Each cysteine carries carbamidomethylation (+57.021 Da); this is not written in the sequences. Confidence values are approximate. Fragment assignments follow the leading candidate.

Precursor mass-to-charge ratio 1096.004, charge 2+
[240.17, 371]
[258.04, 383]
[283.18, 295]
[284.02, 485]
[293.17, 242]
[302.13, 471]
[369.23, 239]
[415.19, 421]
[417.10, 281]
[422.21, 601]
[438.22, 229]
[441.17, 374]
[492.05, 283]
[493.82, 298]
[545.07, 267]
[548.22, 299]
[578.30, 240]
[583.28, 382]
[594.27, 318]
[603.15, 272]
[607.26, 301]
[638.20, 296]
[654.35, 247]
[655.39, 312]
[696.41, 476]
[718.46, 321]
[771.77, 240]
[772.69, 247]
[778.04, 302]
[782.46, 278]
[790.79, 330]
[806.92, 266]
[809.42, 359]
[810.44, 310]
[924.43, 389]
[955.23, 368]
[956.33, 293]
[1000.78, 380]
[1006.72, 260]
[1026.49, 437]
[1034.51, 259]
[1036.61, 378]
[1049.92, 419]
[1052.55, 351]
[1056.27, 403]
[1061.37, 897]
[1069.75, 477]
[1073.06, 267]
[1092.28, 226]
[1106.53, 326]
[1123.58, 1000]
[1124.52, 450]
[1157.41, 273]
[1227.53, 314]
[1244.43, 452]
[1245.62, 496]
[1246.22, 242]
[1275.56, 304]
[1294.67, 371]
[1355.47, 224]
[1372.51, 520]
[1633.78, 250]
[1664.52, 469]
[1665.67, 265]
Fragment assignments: 284.02 y2+ +HK, 583.28 y5+ +QNG, 696.41 y6+ +L, 809.42 y7+ +L, 924.43 y8+ +D, 1052.55 y9+ +Q, 1123.58 y10+ +A, 240.17 b2+ +(-17.03)-QQ, 369.23 b3+ +E, 655.39 b6+ +GND, 955.23 b9+ +ENG, 438.22 y4-NH3+, 1034.51 y9-H2O+, 1633.78 y15-H2O+, 638.20 b6-NH3+, 1124.52 y10+ iso1
Best candidate: (-17.03)-QQEGNDENGLAQDLLQNGHK
Confidence in the match: 99%
Alternatives: none in contention
Elemental formula: C89H139N29O36 | Monoisotopic mass: 2189.9938 Da | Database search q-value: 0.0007 | Protein match: Fructose-1,6-bisphosphatase class 1 (fbp, Q118F5) | Protein positions: 156-175 | Observed mass: 2189.993 Da | Residues the ladder does not order: Q1-Q2, G4-D6, E7-G9, Q16-G18, H19-K20

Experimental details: This sample is of Trichodesmium erythraeum IMS101 origin. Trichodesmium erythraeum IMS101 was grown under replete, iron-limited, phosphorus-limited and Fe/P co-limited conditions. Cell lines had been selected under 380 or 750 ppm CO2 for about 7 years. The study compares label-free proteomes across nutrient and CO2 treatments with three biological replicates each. Conditions of this sample: strain: IMS101. Enzyme used for proteolysis: trypsin. Note that the instrument was Orbitrap Fusion. Fragment tolerance: 0.5 m/z.